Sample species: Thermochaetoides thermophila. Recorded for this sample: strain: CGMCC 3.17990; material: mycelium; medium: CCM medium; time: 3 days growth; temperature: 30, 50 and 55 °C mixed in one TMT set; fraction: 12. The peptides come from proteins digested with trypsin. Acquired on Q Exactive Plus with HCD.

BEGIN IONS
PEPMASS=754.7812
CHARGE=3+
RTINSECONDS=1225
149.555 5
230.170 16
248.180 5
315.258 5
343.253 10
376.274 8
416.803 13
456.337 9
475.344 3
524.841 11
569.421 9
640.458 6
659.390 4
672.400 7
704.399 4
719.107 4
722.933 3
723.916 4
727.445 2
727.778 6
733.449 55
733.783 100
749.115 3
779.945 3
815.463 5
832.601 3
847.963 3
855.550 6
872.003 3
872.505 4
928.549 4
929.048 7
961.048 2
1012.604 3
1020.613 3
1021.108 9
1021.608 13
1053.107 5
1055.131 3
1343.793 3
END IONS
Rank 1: [TMT6plex]-ILIANTPM[Oxidation]DTDK[TMT6plex]VK[TMT6plex] 99%
Chemical formula: C92[13C]12H179N20[15N]3O29S; Theoretical neutral mass: 2261.3273 Da; Error: -2.5 ppm; Share of listed intensity explained: 72%; Residues whose order the peaks leave open: N5-T6, P7-D9, T10-D11
Ions assigned:
y1	376.274
y2	475.344
y3	832.601
y3 2+	416.803
y5 2+	524.841
y8 2+	704.399
b1	343.253
b2	456.337
b3	569.421
b4	640.458
b6	855.550
y8-CH4SO	1343.793
y8-CH4SO 2+	672.400
a1	315.258
p-CH4SO 3+	733.449
tag ion	230.170
p-CH4SO 3+ 13C	733.783